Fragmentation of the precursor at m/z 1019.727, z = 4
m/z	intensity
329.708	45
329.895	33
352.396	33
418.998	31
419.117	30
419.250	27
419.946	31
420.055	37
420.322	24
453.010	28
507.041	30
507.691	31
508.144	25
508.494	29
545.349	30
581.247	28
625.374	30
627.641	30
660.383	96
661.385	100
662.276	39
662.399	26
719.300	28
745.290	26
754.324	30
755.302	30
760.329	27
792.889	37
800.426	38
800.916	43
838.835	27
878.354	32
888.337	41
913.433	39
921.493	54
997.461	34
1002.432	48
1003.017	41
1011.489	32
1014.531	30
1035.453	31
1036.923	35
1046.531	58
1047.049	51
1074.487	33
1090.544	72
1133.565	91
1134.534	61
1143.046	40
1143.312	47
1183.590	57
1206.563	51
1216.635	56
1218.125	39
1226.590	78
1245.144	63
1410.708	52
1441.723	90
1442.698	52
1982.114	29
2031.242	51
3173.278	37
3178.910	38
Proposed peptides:
* SMDKEATDSETNSEVSVSSSYLEPLDLTHIHFNQHK [0.60]
* other [0.40]
Fragment matches:
y13²⁺	800.426
y15²⁺	921.493
y16²⁺	1003.017
y17²⁺	1046.531
y19²⁺	1133.565
b6	662.276
b8	878.354

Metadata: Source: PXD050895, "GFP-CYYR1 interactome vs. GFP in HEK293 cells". The sample under study is from Homo sapiens. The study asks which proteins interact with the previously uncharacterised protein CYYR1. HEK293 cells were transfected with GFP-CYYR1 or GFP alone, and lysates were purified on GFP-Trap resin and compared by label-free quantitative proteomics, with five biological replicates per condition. Protease for the digest: trypsin. Acquisition: HCD on Q Exactive HF-X.